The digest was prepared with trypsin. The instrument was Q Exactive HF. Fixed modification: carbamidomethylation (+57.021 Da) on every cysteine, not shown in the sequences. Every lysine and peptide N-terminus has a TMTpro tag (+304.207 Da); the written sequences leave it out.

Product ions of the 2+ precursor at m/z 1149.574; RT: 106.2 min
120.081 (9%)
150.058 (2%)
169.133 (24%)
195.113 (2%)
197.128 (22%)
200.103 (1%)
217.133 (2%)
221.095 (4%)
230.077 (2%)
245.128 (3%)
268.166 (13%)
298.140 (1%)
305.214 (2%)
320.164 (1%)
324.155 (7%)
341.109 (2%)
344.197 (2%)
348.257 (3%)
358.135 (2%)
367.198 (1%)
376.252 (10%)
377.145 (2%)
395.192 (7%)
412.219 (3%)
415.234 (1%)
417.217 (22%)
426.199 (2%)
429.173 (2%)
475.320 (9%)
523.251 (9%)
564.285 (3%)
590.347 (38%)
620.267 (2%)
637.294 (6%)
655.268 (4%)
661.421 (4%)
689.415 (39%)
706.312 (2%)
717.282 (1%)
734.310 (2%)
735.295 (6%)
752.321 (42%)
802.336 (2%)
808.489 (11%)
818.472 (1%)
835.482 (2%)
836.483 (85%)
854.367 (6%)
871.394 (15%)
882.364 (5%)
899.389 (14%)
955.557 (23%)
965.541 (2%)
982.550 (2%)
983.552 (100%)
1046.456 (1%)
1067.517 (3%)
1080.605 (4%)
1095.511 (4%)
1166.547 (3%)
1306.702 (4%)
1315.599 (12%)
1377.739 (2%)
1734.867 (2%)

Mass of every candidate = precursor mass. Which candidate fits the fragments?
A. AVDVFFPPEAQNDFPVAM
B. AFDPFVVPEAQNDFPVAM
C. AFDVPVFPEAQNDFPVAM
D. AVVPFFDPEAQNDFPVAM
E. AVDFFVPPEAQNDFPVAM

Choice A (AVDVFFPPEAQNDFPVAM). Matched b and y ions: 16 for A, 10 for B, 10 for C, 11 for D and 14 for E.

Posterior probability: 0.99
Labelled peaks: F immonium 120.08, y1 150.06, internal PV-CO 169.13, internal PP 195.11, internal PV 197.13, internal AQ 200.10, internal FP-CO 217.13, y2 221.10, internal ND 230.08, internal FP 245.13, internal PVA 268.17, internal PEA 298.14, tag ion 305.21, y3 320.16, internal PPE 324.16, internal FPV 344.20, a1 348.26, internal QND 358.14, b1 376.25, internal NDF 377.15, internal PPEA 395.19, internal FPVA 415.23, y4 417.22, internal PEAQ 426.20, internal AQND 429.17, b2 475.32, internal PPEAQ 523.25, y5 564.29, b3 590.35, internal PPEAQN 637.29, internal PEAQND 655.27, a4 661.42, b4 689.42, a5 808.49, b5-H2O 818.47, b5 836.48, a6 955.56, b6-H2O 965.54, b6 983.55, b7 1080.61, b9 1306.70, y12 1315.60, b10 1377.74, b13 1734.87